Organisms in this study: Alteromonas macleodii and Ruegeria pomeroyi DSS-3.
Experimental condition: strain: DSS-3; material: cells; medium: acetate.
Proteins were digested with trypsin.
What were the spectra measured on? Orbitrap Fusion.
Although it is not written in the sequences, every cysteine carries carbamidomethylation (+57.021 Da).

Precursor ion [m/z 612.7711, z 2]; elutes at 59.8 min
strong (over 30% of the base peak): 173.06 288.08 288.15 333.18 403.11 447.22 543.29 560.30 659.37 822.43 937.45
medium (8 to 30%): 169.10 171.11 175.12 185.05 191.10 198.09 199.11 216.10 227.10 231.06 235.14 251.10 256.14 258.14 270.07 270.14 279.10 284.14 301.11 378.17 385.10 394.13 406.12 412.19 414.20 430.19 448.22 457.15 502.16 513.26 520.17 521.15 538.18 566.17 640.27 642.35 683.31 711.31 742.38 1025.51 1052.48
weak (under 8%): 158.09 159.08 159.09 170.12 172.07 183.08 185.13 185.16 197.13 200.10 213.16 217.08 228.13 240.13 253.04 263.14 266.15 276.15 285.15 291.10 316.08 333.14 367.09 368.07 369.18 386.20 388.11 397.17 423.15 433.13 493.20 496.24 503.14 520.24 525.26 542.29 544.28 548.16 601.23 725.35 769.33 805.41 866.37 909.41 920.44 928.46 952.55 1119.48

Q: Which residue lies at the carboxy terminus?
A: The residue is lysine (K).

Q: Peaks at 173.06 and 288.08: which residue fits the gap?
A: Observed 115.02, residue mass 115.03, matched to aspartate (D).

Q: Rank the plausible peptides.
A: DGDDYVLNGEK (0.99)

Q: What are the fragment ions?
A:
y2 276.15
y3 333.18
y4 447.22
y5 560.30
y6 659.37
y7 822.43
y8 937.45
y9 1052.48
b2 173.06
b3 288.08
b4 403.11
b5 566.17
y2-H2O 258.14
y4-NH3 430.19
y5-H2O 542.29
y6-NH3 642.35
y7-NH3 805.41
y8-NH3 920.44
b3-H2O 270.07
b4-H2O 385.10
b5-H2O 548.16
a5 538.18
internal NG 172.07
internal VL-CO 185.16
internal VL 213.16
internal LN 228.13
internal DD 231.06
internal YV-CO 235.14
internal DY-CO 251.10
internal YV 263.14
internal DY 279.10
internal LNG 285.15
internal NGE 301.11
internal DYV 378.17
internal DDY 394.13
internal LNGE 414.20

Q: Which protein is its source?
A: Acyl-CoA dehydrogenase family protein (SPO0879, Q5LV23, Ruegeria pomeroyi), residues 161 to 171; it is shared, with other genes numbering 1.

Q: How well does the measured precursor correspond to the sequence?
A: Calculation gives m/z 612.7726, hence an error of -2.4 ppm.